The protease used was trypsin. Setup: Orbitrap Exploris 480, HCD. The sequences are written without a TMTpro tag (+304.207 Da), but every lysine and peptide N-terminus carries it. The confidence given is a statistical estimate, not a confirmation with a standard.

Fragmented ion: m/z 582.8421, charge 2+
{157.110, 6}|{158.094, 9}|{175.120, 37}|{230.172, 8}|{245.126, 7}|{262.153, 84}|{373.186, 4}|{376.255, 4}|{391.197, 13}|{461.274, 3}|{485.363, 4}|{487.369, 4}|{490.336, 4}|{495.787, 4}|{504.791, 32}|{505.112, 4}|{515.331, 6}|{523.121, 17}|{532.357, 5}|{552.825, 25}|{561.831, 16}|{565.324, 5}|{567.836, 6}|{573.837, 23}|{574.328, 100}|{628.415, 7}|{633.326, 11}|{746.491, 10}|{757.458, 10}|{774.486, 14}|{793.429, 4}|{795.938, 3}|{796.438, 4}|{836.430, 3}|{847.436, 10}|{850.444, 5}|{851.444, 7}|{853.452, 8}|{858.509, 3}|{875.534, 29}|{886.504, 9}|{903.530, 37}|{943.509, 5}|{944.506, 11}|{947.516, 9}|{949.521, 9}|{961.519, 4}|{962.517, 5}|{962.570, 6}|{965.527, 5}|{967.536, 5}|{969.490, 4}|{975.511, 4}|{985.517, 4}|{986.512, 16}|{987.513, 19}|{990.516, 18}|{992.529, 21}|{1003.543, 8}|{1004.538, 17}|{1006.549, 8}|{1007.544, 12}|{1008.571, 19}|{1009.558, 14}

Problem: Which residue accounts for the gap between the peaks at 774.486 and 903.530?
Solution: The spacing of 129.044 matches glutamate (E), whose residue mass is 129.043.

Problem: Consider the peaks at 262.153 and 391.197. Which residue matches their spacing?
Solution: The gap equals 129.044 and corresponds to glutamate (E), which has a residue mass of 129.043.

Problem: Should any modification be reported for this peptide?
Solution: No, nothing to report.

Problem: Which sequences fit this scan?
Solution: ARLEESR (prob. 99%)

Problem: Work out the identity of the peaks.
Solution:
y1 175.12
y2 262.15
y3 391.20
y5 633.33
b1 376.26
b2 532.36
b4 774.49
b5 903.53
b6^2+ 495.79
y1-H2O 157.11
y1-NH3 158.09
y2-NH3 245.13
y3-H2O 373.19
b2-NH3 515.33
b3-NH3 628.42
b4-NH3 757.46
b5-NH3 886.50
a4 746.49
a5 875.53
p-H2O^2+ 573.84
p-NH3^2+ 574.33

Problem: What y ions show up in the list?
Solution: y1, y2, y3 and y5.

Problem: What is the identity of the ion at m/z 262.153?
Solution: m/z 262.153 = y2; the last 2 residues (SR), charge 1+.